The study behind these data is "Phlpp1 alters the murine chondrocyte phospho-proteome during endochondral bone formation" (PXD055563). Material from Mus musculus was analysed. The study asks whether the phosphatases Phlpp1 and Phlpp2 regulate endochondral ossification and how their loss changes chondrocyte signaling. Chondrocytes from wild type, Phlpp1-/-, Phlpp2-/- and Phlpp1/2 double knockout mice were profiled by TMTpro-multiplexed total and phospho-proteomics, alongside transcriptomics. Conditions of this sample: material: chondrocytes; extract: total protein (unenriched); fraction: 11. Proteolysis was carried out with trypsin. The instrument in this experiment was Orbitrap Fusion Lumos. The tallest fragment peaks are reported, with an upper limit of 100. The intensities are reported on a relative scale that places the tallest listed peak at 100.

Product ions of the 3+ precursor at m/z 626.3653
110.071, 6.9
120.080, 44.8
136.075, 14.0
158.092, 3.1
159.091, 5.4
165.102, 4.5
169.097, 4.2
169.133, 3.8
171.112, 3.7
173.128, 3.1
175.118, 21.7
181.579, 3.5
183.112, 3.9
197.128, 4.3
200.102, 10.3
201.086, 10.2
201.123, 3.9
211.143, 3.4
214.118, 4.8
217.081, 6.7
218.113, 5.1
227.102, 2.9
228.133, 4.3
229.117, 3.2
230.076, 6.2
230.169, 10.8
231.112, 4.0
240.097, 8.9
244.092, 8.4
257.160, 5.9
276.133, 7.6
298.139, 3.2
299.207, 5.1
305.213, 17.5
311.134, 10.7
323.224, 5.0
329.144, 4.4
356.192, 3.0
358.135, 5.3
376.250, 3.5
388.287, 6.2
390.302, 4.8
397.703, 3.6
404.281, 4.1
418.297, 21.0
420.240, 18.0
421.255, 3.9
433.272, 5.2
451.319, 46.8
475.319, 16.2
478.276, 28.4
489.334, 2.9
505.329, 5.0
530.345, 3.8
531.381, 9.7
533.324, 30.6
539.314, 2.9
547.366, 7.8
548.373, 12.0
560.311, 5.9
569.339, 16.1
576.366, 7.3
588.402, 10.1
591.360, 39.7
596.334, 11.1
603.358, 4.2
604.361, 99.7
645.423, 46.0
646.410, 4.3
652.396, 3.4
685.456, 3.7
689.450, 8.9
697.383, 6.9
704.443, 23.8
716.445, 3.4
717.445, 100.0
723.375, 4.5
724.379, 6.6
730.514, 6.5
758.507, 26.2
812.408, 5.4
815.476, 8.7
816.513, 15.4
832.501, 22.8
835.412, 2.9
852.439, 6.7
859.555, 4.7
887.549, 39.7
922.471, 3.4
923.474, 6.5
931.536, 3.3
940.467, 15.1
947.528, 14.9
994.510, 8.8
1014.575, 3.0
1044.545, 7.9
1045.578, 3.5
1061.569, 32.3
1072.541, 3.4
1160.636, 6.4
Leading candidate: (tmtpro)-DLALVNDQLLGFVR
How sure: very high, 99%
PTMs: a TMTpro tag on the N-terminus
Monoisotopic mass: 1876.0743 Da
Error: -0.1 ppm
Explained intensity: 51%
Bonds covered: 12 of 13
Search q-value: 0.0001
From protein: Sister chromatid cohesion protein PDS5 homolog A (Pds5a, Q6A026)
Residues: 390-403
Protein's organism: Mus musculus
Neutral mass: 1876.074 Da
Fragment assignments:
120.080: immonium F
158.092: y1-NH3+
171.112: int(LG)
175.118: y1+
214.118: int(VN)
230.076: int(ND)
244.092: int(DQ)
257.160: y2-NH3+
305.213: cleaved tag
329.144: int(VND)
358.135: int(NDQ)
420.240: b1+
421.255: y3+
478.276: y4+
505.329: a2+
533.324: b2+
576.366: a3+
591.360: y5+
604.361: b3+
689.450: a4+
704.443: y6+
717.445: b4+
815.476: y7-NH3+
816.513: b5+
832.501: y7+
947.528: y8+
1044.545: y9-NH3+
1045.578: b7+
1061.569: y9+
1160.636: y10+